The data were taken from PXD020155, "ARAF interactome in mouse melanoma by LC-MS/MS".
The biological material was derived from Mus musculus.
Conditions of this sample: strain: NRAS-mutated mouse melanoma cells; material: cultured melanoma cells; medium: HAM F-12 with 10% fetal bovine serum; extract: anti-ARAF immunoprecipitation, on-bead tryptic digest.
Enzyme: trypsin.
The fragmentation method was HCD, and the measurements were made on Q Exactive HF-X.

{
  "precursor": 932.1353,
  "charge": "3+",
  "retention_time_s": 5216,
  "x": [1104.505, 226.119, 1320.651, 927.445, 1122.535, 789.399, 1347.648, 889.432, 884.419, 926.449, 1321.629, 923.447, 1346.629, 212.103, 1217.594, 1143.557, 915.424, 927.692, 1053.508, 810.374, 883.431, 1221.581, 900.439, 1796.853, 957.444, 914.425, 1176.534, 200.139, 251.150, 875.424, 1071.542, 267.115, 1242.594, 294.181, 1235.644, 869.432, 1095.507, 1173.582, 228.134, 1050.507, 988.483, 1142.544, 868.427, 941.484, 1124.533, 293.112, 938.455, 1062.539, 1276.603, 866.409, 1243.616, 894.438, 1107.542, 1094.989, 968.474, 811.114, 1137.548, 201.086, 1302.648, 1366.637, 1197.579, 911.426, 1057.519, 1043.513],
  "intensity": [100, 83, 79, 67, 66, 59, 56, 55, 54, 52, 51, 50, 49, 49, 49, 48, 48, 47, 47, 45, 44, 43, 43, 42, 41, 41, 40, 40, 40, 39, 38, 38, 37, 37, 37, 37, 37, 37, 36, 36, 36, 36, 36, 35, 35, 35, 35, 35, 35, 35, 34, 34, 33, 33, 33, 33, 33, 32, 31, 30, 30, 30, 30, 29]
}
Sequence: EAFGFIERGDVVKEIFFHYSEFK [0.99]
Elemental formula: C134H188N30O36
Calculated mass: 2793.3803 Da
Precursor error: +1.4 ppm
Share of listed intensity explained: 25%
Bonds covered: 10 of 22
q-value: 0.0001
Species: Mus musculus
Residues the ladder does not order: E1-A2, F3-G9, D10-V11, H18-E21, F22-K23
Assignments: 1104.505 (y8); 1320.651 (b12); 789.399 (b14 2+); 926.449 (precursor-NH3 3+); 1346.629 (y10); 1217.594 (y9); 810.374 (y6); 1221.581 (b11); 957.444 (y7); 1242.594 (b21-NH3 2+); 294.181 (y2); 894.438 (y14 2+); 201.086 (b2); 1302.648 (b12-H2O)